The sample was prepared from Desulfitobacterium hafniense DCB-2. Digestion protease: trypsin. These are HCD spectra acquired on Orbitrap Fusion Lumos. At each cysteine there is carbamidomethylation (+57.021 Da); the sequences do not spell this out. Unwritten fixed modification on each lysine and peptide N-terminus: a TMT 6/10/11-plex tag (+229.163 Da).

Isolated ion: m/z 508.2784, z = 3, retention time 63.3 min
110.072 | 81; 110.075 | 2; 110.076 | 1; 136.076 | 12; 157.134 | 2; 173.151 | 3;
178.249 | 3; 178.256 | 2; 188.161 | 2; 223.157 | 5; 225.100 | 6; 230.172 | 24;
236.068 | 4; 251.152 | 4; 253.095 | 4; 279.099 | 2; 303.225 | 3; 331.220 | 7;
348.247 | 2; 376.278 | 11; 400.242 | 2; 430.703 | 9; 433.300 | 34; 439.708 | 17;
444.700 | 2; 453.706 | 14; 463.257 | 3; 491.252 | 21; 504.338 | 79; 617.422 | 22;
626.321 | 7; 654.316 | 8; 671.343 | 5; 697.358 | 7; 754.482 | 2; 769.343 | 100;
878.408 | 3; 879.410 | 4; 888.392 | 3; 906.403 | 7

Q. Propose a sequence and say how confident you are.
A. TCYDHLAGK [0.99]

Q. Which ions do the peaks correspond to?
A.
imm(H)	110.072
imm(Y)	136.076
int. HL-CO	223.157
int. DH-CO	225.100
intact tag	230.172
int. HL	251.152
int. DH	253.095
int. YD	279.099
a1	303.225
b1	331.220
y1	376.278
y2	433.300
b5-H2O++	444.700
b5++	453.706
a2	463.257
b2	491.252
y3	504.338
y4	617.422
a3	626.321
b3	654.316
y5	754.482
b4	769.343
a5	878.408
b5-H2O	888.392
b5	906.403